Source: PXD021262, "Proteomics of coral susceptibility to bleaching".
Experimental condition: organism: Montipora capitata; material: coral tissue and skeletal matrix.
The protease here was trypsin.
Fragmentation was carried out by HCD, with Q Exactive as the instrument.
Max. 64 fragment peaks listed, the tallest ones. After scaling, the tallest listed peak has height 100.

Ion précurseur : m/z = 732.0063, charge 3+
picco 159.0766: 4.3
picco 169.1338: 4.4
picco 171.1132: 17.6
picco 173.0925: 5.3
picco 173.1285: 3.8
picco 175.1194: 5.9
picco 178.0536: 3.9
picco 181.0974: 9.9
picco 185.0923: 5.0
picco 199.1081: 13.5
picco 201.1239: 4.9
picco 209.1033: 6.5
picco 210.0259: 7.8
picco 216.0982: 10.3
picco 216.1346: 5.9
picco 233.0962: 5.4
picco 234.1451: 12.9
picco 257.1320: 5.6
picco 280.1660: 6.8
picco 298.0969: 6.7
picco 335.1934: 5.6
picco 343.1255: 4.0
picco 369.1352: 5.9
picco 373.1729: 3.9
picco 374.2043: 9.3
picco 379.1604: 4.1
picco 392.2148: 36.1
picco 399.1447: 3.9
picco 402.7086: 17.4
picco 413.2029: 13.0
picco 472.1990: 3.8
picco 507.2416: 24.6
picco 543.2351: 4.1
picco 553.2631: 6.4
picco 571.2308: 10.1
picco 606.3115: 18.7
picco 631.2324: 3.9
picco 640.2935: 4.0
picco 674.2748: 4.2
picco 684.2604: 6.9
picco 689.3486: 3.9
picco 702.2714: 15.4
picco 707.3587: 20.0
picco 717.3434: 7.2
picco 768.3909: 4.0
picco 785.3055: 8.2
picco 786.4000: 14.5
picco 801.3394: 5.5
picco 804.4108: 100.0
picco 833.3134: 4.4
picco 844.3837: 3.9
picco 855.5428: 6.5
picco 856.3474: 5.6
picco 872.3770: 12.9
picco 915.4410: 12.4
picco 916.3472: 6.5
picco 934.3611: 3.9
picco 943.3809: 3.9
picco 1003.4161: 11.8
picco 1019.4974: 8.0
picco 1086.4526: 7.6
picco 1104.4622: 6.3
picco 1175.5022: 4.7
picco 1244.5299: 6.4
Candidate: GLMTTC[Carbamidomethyl]HAMTASQPTVDGTSK 99%
Elemental formula: C88H148N26O33S3
Calculated monoisotopic mass: 2192.9864 Da
Precursor error: +4.8 ppm
Backbone bonds with an ion: 13 of 20
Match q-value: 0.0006
Measured neutral mass: 2192.997 Da
Order not fixed by the main ion series: G1-L2, M3-H7, S12-Q13, S20-K21
Peak identities: 804.4108 [y8] | 392.2148 [y4] | 507.2416 [y5] | 707.3587 [y7] | 606.3115 [y6] | 171.1132 [b2] | 402.7086 [y8 2+] | 786.4000 [y8-H2O] | 199.1081 [int(PT)] | 413.2029 [int(PTVD)] | 234.1451 [y2] | 872.3770 [b8] | 915.4410 [y9-NH3] | 1003.4161 [b9] | 216.0982 [int(SQ)] | 181.0974 [int(PT-H2O)] | 374.2043 [y4-H2O] | 1019.4974 [y10] | 1086.4526 [b10-H2O] | 298.0969 [int(C[Carbamidomethyl]H)] | 209.1033 [int(HA)] | 1244.5299 [b12-H2O] | 1104.4622 [b10] | 369.1352 [int(C[Carbamidomethyl]HA)] | 216.1346 [y2-H2O] | 335.1934 [y3] | 801.3394 [b7] | 233.0962 [int(MT)] | 173.0925 [int(TA)] | 201.1239 [int(TV)] | 1175.5022 [b11] | 159.0766 [int(AS)] | 844.3837 [b16 2+] | 399.1447 [int(TC[Carbamidomethyl]H)] | 689.3486 [y7-H2O] | 373.1729 [int(TVDG)] | 173.1285 [int(TV-CO)]